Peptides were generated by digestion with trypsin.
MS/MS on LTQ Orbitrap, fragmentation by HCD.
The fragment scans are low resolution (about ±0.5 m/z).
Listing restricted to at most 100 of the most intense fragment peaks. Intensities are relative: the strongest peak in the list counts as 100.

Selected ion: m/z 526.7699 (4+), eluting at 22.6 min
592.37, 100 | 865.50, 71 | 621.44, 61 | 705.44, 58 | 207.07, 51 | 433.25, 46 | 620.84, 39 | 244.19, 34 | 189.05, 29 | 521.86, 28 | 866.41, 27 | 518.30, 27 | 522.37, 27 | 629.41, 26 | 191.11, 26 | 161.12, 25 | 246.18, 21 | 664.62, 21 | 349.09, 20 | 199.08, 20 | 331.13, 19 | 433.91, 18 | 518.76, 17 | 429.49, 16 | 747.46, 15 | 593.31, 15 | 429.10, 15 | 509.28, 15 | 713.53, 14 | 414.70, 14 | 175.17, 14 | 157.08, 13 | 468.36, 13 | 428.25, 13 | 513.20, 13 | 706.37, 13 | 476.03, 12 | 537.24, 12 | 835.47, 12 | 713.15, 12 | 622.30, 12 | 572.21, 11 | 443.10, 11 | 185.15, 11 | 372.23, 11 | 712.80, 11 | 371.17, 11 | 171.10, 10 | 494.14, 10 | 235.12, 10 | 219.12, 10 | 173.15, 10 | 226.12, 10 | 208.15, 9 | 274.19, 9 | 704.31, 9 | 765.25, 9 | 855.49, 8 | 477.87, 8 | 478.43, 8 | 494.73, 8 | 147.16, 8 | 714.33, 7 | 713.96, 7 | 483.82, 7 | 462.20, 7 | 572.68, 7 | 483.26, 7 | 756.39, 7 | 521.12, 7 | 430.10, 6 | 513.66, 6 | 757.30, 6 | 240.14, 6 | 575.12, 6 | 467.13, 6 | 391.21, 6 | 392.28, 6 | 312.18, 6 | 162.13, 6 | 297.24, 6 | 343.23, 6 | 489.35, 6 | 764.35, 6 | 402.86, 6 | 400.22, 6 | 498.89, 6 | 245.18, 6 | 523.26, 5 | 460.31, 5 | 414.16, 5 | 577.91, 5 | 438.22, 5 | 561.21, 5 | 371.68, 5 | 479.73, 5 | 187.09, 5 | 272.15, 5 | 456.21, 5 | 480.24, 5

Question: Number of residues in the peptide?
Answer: 20 amino acid residues.

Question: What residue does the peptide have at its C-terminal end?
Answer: That is arginine (R).

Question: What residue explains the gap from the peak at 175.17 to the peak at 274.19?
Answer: gap=99.02; residue=valine (V); residue mass=99.07

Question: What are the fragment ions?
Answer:
* 175.17 = y1
* 274.19 = y2
* 371.17 = y3
* 468.36 = y4
* 620.84 = y11++
* 664.62 = y12++
* 713.15 = y13++
* 756.39 = y14++
* 235.12 = b2
* 157.08 = y1-H2O
* 391.21 = b4-H2O
* 207.07 = a2

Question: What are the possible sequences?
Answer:
1) SFSSSPSPSPTPSPHRPPVR - almost certain

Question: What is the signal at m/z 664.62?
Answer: Ion: y12++. m/z: 664.62. Corresponds to the last 12 residues (SPTPSPHRPPVR), charge 2+.

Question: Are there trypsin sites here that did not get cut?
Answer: It has none.

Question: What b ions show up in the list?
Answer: b2.